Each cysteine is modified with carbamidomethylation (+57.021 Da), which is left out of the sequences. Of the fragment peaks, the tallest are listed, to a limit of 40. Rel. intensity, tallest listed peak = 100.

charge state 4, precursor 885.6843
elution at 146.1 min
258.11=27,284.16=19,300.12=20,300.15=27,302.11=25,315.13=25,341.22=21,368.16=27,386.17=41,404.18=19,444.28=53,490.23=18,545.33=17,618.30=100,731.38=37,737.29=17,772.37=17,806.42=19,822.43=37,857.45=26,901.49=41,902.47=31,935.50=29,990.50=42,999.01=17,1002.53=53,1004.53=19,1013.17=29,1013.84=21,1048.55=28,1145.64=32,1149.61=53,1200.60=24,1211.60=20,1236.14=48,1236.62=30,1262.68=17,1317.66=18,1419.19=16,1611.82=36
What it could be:
#1 SSTGAVTTSNYANW[Trp->Kynurenin]VQEKPDHLFTGLIGGTNNR 0.40
#2 other 0.60
Precursor neutral mass: 3538.708 Da
Fragment ions:
mz,ion
618.30,y6
731.38,y7
901.49,y9
1002.53,y10
1149.61,y11
1262.68,y12
1611.82,y15
806.42,y15++
999.01,y18++
1048.55,y19++
1200.60,y21++
1236.14,y22++
1317.66,y23++
1013.17,y27+++
404.18,b5
990.50,y18-NH3++
258.11,b3-H2O
315.13,b4-H2O
386.17,b5-H2O
341.22,internal GLIG

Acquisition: Proteolysis: trypsin. How were the spectra acquired? On Q Exactive HF, using HCD.